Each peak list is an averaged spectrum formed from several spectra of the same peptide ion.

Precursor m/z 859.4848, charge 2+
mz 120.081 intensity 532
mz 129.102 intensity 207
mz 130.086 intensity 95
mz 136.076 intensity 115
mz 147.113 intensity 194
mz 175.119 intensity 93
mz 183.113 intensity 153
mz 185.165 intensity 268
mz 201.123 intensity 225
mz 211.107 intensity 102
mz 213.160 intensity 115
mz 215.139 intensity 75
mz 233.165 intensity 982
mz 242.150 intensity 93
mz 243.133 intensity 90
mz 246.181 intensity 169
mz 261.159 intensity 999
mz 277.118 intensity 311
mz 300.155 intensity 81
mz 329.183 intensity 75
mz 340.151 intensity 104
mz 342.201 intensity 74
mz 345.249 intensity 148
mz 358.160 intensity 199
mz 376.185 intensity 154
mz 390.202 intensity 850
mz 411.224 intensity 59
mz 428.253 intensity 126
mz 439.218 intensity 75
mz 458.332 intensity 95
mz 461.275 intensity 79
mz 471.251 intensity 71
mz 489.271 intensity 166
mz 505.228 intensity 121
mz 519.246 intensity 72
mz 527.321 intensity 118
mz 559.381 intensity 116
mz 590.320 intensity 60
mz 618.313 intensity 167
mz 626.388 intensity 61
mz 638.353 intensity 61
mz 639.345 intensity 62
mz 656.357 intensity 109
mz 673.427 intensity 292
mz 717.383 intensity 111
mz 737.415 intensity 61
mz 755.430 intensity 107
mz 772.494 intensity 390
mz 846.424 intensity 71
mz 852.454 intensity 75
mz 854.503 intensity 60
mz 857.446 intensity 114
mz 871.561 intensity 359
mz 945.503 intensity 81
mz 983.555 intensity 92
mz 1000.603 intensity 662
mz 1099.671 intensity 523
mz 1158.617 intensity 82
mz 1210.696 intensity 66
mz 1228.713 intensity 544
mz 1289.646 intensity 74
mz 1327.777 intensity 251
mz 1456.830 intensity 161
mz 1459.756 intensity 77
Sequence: LFEVEVEVVN(deam)TLVVK
P(correct): 99%
Formula: C80H132N16O25 | Theoretical neutral mass: 1716.9550 Da | Share of listed intensity explained: 52% | Bond coverage: 11 of 14 | From protein: Large ribosomal subunit protein uL23 (rplW, P0ADZ0) | Organism: Escherichia coli | Residues whose order the peaks leave open: L1-F2, V8-N10
Annotation:
120.081: imm(F)
129.102: y1-H2O
130.086: y1-NH3
147.113: y1
185.165: int LV-CO
213.160: int LV
215.139: int TL
233.165: a2
246.181: y2
261.159: b2
277.118: int FE
340.151: int EVE-H2O
345.249: y3
358.160: int EVE
376.185: int FEV
390.202: b3
458.332: y4
461.275: a4
489.271: b4
505.228: int FEVE
559.381: y5
590.320: a5
618.313: b5
717.383: b6
846.424: b7

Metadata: The sample derives from Escherichia coli. Peptides were fragmented with HCD.